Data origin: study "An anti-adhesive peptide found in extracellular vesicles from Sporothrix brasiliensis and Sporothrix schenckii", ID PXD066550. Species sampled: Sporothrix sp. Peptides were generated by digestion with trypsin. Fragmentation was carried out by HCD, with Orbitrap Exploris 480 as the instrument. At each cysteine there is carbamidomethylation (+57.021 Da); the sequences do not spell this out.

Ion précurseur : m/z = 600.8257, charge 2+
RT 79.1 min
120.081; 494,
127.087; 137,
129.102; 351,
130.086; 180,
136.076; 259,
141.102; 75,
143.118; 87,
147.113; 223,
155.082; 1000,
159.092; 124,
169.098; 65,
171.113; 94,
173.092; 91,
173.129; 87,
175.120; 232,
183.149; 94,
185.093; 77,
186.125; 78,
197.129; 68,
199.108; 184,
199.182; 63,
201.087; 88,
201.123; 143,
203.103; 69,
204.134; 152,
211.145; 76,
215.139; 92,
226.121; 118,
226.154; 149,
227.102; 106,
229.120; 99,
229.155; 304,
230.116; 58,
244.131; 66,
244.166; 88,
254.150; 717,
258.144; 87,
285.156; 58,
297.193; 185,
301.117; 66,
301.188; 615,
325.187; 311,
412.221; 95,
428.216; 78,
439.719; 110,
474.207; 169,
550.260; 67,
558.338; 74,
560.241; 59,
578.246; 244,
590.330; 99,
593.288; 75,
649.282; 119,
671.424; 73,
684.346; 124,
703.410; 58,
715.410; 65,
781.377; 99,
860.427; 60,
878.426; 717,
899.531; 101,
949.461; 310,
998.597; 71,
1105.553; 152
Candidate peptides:
#1 LGNYFFAIQK (probable, 90%)
Mods: none | Monoisotopic mass: 1199.6339 Da | Share of listed intensity explained: 17% | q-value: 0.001 | From protein: Ubiquinone biosynthesis O-methyltransferase, mitochondrial (COQ3, A0ABP0AP79) | Residues: 330-339 | Measured neutral mass: 1199.637 Da | Order taken from the database: L1-G2, Y4-Q9
Assignments:
y1 147.113
b2 171.113
b3 285.156
y1-H2O 129.102
y1-NH3 130.086
y2-NH3 258.144
a2 143.118
immonium F 120.081
immonium Y 136.076